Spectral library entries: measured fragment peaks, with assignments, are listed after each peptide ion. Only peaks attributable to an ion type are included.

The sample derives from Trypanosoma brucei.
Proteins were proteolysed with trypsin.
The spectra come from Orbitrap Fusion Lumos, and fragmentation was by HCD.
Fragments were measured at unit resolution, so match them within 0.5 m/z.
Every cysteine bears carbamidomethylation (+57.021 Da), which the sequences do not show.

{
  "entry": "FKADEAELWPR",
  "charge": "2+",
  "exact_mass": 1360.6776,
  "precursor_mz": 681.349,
  "peak_mz": [157.1,158.2,159.2,175.2,255.2,258.2,259.2,272.2,276.2,347.3,458.3,462.3,571.3,572.4,608.1,644.5,645.5,672.4,700.5,771.5,772.5,900.5,901.5,1015.6,1016.6,1086.6,1087.6],
  "intensity": [7,9,24,20,10,6,8,17,16,9,10,7,18,8,29,6,6,6,10,19,9,22,12,30,20,100,56],
  "ann": ["y1-H2O","y1-NH3","immonium W","y1","y2-NH3","b2-H2O","b2-NH3","y2","b2","b3","y3","b4","y4","y4 iso1","y10++","b6-H2O","b6-NH3","p-H2O++","y5","y6","y6 iso1","y7","y7 iso1","y8","y8 iso1","y9","y9 iso1"]
}
Probability: 0.99

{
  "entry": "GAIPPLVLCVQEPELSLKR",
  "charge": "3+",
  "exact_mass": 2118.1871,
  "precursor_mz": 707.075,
  "peak_mz": [175.2,242.2,422.0,503.3,549.3,600.3,616.4,617.3,842.7,891.3,939.8,971.6,972.7,1099.7,1100.7,1358.8,1359.8,1471.8,1472.9],
  "intensity": [22,14,51,24,16,13,28,13,100,13,80,23,13,21,13,21,13,18,13],
  "ann": ["y1","b3","y7++","y4","b6","y10++","y5","y5 iso1","y7 or y14++","y15++","y16++","y8","y8 iso1","y9","y9 iso1","y11","y11 iso1","y12","y12 iso1"]
}
Probability: 0.98